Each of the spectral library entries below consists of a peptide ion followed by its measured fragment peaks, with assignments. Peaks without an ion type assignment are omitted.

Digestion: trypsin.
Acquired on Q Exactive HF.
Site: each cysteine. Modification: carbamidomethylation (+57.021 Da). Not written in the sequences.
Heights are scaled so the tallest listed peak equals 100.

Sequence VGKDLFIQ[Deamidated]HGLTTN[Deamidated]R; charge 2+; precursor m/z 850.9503
175.1175=100 = y1
186.1223=33 = GK internal
229.1164=14 = DL internal
290.1437=24 = y2
400.2157=47 = b4
513.3004=8 = b5
651.3430=7 = y11^2
662.3420=51 = y6
708.8544=39 = y12^2
799.3994=33 = y7
841.9444=14 = prec-H2O^2
928.4428=32 = y8
1041.5309=26 = y9
1188.5944=70 = y10
1301.6691=31 = y11
1416.7036=31 = y12
Chance of being right: 0.99

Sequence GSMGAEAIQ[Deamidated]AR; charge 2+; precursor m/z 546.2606
158.0919=5 = y1-NH3
175.1183=82 = y1
246.1554=32 = y2
276.1008=16 = b3
375.1970=15 = y3
488.2824=14 = y4
559.3190=44 = y5
688.3608=62 = y6
759.4009=16 = y7
816.4177=100 = y8
Chance of being right: 0.99

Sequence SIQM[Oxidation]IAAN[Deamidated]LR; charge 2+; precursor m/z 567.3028
157.1326=6 = IA-CO internal
173.1272=66 = a2
175.1177=28 = y1
185.1270=22 = IA internal
201.1222=27 = b2
276.0995=3 = QM[Oxidation] internal
288.2009=100 = y2
329.1798=16 = b3
403.2278=6 = y3
474.2641=16 = y4
476.2124=2 = b4
545.3013=52 = y5
658.3840=41 = y6
741.4183=26 = y7-CH4SO
805.4184=22 = y7
869.4782=13 = y8-CH4SO
933.4784=13 = y8
Chance of being right: 0.99

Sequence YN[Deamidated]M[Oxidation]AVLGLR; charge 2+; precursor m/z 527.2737
143.1168=20 = AV-CO internal
171.1117=5 = AV internal
175.1175=75 = y1
263.0666=10 = N[Deamidated]M[Oxidation] internal
279.0960=19 = b2
345.2224=29 = y3
426.1287=5 = b3
458.3048=65 = y4
495.2710=5 = prec-CH4SO^2
557.3724=44 = y5
628.4106=100 = y6
711.4442=5 = y7-CH4SO
826.4738=33 = y8-CH4SO
890.4656=28 = y8
Chance of being right: 0.99

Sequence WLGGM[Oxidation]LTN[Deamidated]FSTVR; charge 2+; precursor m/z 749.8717
159.0909=25 = imm W
175.1181=28 = y1
262.0836=3 = GGM[Oxidation] internal
272.1744=100 = a2
300.1699=16 = b2
462.2648=7 = y4
609.3334=58 = y5
724.3591=41 = y6
741.3516=7 = prec-NH3^2
825.4060=48 = y7
938.4897=28 = y8
1135.5709=72 = y11-CH4SO
1142.5461=9 = y10
1199.5671=80 = y11
1312.6558=6 = y12
Chance of being right: 0.99